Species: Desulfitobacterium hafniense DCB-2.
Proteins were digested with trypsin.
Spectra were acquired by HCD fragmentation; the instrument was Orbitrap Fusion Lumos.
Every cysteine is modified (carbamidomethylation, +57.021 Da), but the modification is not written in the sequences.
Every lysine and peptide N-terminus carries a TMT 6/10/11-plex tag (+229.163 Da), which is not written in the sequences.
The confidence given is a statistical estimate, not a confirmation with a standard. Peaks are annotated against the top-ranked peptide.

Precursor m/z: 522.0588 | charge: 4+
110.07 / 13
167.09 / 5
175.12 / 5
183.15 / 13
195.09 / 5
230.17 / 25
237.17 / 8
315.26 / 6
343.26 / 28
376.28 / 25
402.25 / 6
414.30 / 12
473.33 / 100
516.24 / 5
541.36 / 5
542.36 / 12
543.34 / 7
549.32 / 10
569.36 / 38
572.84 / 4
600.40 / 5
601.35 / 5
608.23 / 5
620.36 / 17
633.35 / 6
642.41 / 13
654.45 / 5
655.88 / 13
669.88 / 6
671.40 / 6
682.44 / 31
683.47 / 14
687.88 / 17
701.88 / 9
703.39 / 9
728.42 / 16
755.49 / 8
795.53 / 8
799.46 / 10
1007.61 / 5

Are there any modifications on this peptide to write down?
Yes. What should be reported: oxidation on M6.

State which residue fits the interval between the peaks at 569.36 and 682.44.
Observed difference: 113.08. Matching residue: leucine or isoleucine (L/I). Residue mass: 113.08.

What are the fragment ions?
imm(H) (110.07), int. HG-28 (167.09), int. HG (195.09), tag ion (230.17), y2(2+) (237.17), a1 (315.26), b1 (343.26), y1 (376.28), y2 (473.33), a3 (541.36), b3 (569.36), b9(2+) (633.35), a4 (654.45), b4 (682.44), y4 (683.47), b10(2+) (701.88), b5 (795.53), b7-64 (1007.61)

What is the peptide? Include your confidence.
LPELIM[+15.9949]EHGHPLPK - confident, 99%